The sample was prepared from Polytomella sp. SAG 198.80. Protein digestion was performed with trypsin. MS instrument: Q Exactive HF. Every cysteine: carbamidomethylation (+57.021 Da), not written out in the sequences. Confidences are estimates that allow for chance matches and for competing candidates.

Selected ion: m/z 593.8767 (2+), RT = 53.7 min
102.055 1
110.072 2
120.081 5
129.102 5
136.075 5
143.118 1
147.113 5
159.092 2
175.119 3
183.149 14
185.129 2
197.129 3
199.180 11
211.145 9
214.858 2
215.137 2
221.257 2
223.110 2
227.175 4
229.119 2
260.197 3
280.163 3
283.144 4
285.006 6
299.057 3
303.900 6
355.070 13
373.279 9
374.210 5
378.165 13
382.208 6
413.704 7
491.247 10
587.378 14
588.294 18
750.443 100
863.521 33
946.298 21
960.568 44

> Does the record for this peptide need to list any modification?
The answer is no.

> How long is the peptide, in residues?
Number of residues: 10.

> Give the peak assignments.
- 147.113: y1
- 260.197: y2
- 373.279: y3
- 587.378: y5
- 750.443: y6
- 863.521: y7
- 960.568: y8
- 227.175: b2
- 129.102: y1-H2O
- 199.180: a2
- 183.149: int(LP-CO)
- 211.145: int(LP)
- 229.119: int(DL)
- 378.165: int(YVD)
- 491.247: int(LYVD)
- 136.075: Imm-Y

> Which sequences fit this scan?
{"LLPLYVDLIK": 0.99}

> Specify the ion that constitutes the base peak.
The signal at m/z 750.443 is annotated y6: the last 6 residues (YVDLIK), charge 1+.

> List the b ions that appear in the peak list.
b2.

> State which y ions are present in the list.
y1, y2, y3, y5, y6, y7 and y8.